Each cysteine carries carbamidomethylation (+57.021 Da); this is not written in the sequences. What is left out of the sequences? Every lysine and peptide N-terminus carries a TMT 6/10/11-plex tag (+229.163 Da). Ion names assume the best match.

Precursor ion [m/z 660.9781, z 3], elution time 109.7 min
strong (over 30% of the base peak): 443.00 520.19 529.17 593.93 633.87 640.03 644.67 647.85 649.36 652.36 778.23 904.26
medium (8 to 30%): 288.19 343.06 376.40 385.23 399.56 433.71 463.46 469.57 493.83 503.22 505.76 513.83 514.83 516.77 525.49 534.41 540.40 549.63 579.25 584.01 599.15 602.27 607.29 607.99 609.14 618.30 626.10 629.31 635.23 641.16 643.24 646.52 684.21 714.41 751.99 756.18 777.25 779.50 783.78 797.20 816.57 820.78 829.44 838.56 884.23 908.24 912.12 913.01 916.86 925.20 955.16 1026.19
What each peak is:
649.36 → y11^2
778.23 → y6
904.26 → b13^2
529.17 → b7^2
618.30 → y5
925.20 → y7
684.21 → b3
463.46 → y7^2
797.20 → b4
288.19 → y2
602.27 → b8^2
503.22 → y4
513.83 → y8^2
884.23 → b5
Best hit: FCM[Oxidation]ISATFCDSQLR
Confidence: confident, 99%
PTMs: oxidation on M3 | Formula: C81[13C]4H134N21[15N]O26S3 | Mass error: +0.9 ppm | Bond coverage: 10 of 13 | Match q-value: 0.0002 | Protein: Condensin complex subunit 1 (NCAPD2, Q15021) | Location: 1044-1057 | Taxon: Homo sapiens | Order not shown by the fragments: F1-M3, S11-Q12

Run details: Sample from Homo sapiens. Experimental condition: run type: fraction series; material: hiPSC-derived pancreatic endocrine cells and adult pancreatic islets (mixed in TMT pool); extract: basic pH reversed-phase peptide fraction. Peptides were produced with trypsin as the protease. Mass spectrometer Orbitrap Fusion, fragmentation CID. Fragments were measured at unit resolution, so match them within 0.5 m/z.